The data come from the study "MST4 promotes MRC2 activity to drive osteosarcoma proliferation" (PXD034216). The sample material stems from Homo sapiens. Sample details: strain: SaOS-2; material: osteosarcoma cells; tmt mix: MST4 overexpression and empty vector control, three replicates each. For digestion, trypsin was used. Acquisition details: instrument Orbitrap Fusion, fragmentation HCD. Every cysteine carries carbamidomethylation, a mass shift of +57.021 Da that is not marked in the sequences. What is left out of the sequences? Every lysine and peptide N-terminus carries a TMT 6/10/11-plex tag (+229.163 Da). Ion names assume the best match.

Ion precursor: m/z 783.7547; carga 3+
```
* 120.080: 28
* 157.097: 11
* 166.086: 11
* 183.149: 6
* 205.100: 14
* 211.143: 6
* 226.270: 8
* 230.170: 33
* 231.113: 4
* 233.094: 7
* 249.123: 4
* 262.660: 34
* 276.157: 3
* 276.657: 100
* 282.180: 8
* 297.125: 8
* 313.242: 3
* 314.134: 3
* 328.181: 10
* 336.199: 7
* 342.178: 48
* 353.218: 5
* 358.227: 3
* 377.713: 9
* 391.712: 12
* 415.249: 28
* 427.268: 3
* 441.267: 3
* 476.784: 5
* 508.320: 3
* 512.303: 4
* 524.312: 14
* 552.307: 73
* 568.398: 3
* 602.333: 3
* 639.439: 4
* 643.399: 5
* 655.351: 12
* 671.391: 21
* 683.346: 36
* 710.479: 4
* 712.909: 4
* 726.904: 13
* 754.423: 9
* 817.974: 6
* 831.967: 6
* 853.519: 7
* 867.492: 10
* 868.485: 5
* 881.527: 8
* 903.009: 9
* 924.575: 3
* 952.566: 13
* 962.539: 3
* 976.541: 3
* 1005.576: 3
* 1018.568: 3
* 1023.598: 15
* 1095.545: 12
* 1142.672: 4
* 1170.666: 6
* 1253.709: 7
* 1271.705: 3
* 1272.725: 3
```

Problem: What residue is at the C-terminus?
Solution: F (phenylalanine).

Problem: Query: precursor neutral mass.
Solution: 2348.242 Da, obtained as 3 × (m/z − 1.00728).

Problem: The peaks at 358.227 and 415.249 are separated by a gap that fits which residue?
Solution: Difference 57.022, in line with glycine (G) (residue mass 57.021).

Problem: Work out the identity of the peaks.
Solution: imm. F (120.080); y1 (166.086); int. PL-28 (183.149); int. TM-28 (205.100); int. PL (211.143); cleaved tag (230.170); int. MV (231.113); int. TM (233.094); int. FT (249.123); b4^2 (276.657); int. PLA (282.180); y2 (297.125); int. PTD (314.134); b5^2 (342.178); int. PLAA (353.218); b2 (358.227); b6^2 (391.712); b3 (415.249); a4 (524.312); b4 (552.307); int. KPL (568.398); int. KPLA (639.439); a5 (655.351); int. PTDK (671.391); b5 (683.346); b10^2 (726.904); b12^2 (831.967); b13^2 (867.492); int. PTDKPL (881.527); b14^2 (903.009); b15^2 (976.541); b9 (1095.545)

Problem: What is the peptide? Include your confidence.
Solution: GAGHMVPTDKPLAAFTMF (99%)

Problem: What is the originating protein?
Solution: Lysosomal protective protein (CTSA, P10619), residues 454 to 471.

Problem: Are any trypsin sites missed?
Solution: No, none.

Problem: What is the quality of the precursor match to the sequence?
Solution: We calculate m/z 783.7548, so the error is -0.2 ppm.

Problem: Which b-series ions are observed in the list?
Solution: b2, b3, b4, b5, b6, b9, b10, b12, b13, b14 and b15.